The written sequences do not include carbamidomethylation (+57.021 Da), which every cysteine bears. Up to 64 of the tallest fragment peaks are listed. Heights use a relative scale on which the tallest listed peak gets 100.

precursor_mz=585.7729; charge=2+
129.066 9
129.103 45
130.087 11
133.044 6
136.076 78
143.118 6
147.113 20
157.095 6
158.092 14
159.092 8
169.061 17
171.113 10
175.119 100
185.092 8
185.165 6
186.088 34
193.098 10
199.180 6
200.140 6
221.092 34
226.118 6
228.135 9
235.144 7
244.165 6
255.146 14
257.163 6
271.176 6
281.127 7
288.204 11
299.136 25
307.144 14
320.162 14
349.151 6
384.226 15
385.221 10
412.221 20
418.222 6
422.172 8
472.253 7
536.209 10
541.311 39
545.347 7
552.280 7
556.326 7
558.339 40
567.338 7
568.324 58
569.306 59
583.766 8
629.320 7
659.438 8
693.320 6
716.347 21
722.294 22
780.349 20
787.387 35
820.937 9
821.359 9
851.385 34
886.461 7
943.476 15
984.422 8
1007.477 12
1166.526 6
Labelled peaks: y1 (175.119), y3 (418.222), y5 (693.320), y6 (780.349), y7 (851.385), y9 (1007.477), b2 (221.092), b3 (320.162), y1-NH3 (158.092), y5-CH4SO (629.320), y6-CH4SO (716.347), y7-CH4SO (787.387), y8-CH4SO (886.461), y9-CH4SO (943.476), a2 (193.098), internal GVA (228.135), immonium Y (136.076), immonium W (159.092)
Putative peptide: YGVASM[Oxidation]QGWR [99%]
Modifications: oxidation on M6 | Theoretical neutral mass: 1169.5288 Da | Mass error: +2.1 ppm | Protein: PPM-type phosphatase domain-containing protein (A0A8R2AJI2) | Observed mass: 1169.531 Da | Order not fixed by the main ion series: M6-Q7, G8-W9

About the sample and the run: The biological source of the sample is Bombyx mori. Sample details: material: whole animal; time: pupa, day 3 post-pupation; stage: pupa. The enzyme used for digestion was trypsin. Mass spectrometer Orbitrap Exploris 480, fragmentation HCD.